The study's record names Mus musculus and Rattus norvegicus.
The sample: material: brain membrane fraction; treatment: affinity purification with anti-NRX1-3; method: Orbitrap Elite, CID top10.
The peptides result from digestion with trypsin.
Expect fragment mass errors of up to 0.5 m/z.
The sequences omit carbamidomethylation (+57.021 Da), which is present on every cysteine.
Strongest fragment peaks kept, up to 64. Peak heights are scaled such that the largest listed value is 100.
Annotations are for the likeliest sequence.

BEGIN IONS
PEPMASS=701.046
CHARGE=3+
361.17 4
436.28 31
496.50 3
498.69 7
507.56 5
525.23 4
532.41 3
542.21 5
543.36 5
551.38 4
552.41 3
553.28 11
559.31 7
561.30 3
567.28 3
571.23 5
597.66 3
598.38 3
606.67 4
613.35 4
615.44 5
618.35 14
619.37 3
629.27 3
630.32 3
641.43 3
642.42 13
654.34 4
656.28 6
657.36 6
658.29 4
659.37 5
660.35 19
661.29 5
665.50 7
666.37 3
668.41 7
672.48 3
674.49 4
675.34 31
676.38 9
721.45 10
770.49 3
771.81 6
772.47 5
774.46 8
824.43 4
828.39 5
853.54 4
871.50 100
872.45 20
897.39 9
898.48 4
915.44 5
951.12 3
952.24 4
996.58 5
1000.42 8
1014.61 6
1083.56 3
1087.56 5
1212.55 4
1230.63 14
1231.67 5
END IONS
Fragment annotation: 361.17 y3 | 436.28 y9^2+ | 551.38 b11^2+ | 559.31 b5 | 561.30 y5 | 618.35 y6 | 619.37 y6 M+1 | 642.42 b6-H2O | 657.36 y7-H2O | 660.35 b6 | 661.29 b6 M+1 | 675.34 y7 | 676.38 y7 M+1 | 721.45 y15^2+ | 774.46 y8 | 828.39 b8 | 853.54 y9-H2O | 871.50 y9 | 872.45 y9 M+1 | 897.39 b9-H2O | 915.44 b9 | 1000.42 y10 | 1014.61 b10 | 1083.56 b11-H2O | 1087.56 y11 | 1212.55 b12-H2O | 1230.63 b12 | 1231.67 b12 M+1
Best candidate: VVMTQTPASVSEPVGGTVTIK
P(correct): 99%
Modified residues: none
Matched intensity: 69%
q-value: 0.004
Precursor neutral mass: 2100.116 Da
Peptide ends: one end was not made by the enzyme